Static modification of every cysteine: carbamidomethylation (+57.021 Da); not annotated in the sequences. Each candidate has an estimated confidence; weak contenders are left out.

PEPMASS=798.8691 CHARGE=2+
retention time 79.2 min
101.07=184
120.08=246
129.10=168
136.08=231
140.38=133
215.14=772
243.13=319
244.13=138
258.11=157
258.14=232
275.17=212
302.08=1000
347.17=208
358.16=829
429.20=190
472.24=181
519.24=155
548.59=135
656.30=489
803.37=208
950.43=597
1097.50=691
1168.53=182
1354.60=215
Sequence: LEDAAFFFHEDQK, probability 99%
PTMs: none; Theoretical neutral mass: 1595.7256 Da; Matched intensity: 72%; Bond coverage: 9 of 12; Source protein: Glycine--tRNA ligase beta subunit (glyS, A0A3S6QPF7); Location: 323-335; Species: Liquorilactobacillus hordei; Measured neutral mass: 1595.724 Da
Matched peaks:
101.07=184 = imm(Q)
120.08=246 = imm(F)
129.10=168 = y1-H2O
136.08=231 = ?
140.38=133 = ?
215.14=772 = a2
243.13=319 = b2
244.13=138 = ?
258.11=157 = int. DAA
258.14=232 = y2-NH3
275.17=212 = y2
302.08=1000 = ?
347.17=208 = ?
358.16=829 = b3
429.20=190 = b4
472.24=181 = ?
519.24=155 = y4
548.59=135 = ?
656.30=489 = y5
803.37=208 = y6
950.43=597 = y7
1097.50=691 = y8
1168.53=182 = ?
1354.60=215 = y11

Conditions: Sample conditions: organism: Liquorilactobacillus hordei; strain: TMW 1.1822; material: whole culture cells; treatment: none (single culture); time: 10 hour; medium: water kefir medium. Proteins were proteolysed with trypsin. How were the spectra acquired? On Q Exactive HF, using HCD.